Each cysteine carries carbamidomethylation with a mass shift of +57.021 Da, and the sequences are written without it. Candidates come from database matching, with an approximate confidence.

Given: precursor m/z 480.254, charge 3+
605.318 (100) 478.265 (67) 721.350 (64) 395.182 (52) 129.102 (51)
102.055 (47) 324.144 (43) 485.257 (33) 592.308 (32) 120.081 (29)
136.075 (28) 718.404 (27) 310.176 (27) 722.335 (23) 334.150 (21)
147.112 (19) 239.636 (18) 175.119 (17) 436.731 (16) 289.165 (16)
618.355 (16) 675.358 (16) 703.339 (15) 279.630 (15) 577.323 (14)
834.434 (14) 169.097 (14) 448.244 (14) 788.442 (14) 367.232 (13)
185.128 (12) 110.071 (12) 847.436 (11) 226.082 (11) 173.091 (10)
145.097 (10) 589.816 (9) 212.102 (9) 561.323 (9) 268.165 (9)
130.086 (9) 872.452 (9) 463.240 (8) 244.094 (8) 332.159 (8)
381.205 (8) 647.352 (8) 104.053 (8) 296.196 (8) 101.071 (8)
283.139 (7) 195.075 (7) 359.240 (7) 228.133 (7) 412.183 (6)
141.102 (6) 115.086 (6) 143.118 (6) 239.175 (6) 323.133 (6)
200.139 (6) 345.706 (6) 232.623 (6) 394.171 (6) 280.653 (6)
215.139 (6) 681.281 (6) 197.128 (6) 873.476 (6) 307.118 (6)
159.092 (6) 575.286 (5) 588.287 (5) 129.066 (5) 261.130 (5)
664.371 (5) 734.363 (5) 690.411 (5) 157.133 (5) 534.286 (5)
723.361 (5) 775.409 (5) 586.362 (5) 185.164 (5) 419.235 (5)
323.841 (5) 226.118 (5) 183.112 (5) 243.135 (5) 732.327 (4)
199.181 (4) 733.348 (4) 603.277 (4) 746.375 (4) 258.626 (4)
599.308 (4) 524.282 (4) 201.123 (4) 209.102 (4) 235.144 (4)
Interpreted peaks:
* 147.112 = y1 +K
* 310.176 = y2 +Y
* 478.265 = y4 +PA
* 239.636 = y4^2
* 592.308 = y5 +N
* 721.350 = y6 +E
* 834.434 = y7 +I
* 324.144 = b2 +WH
* 395.182 = b3 +A
* 605.318 = b5 +PL
* 718.404 = b6 +I
* 847.436 = b7 +E
* 129.102 = y1-18
* 130.086 = y1-17
* 575.286 = y5-17
* 703.339 = y6-18
* 577.323 = a5
* 690.411 = a6
* 141.102 = int AP-28
* 169.097 = int AP
* 209.102 = int HA
* 212.102 = int NP
* 215.139 = int IE-28
* 226.082 = int EN-18
* 243.135 = int IE
* 244.094 = int EN
* 283.139 = int NPA
* 332.159 = int PAY
* 412.183 = int ENPA
* 102.055 = imm. E
* 110.071 = imm. H
* 136.075 = imm. Y
* 159.092 = imm. W
Proposed sequence: WHAPLIENPAYK
Estimated probability: 99%
Mods: none | Theoretical neutral mass: 1437.7405 Da | Cleavages seen: 8 of 11 | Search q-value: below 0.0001 | Order not fixed by the main ion series: W1-H2, P4-L5, P9-A10

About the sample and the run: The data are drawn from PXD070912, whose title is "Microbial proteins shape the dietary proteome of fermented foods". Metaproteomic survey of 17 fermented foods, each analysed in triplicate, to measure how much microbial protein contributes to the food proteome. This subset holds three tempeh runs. The proteins underwent trypsin digestion. MS2 spectra: HCD, acquired on Orbitrap Exploris 480.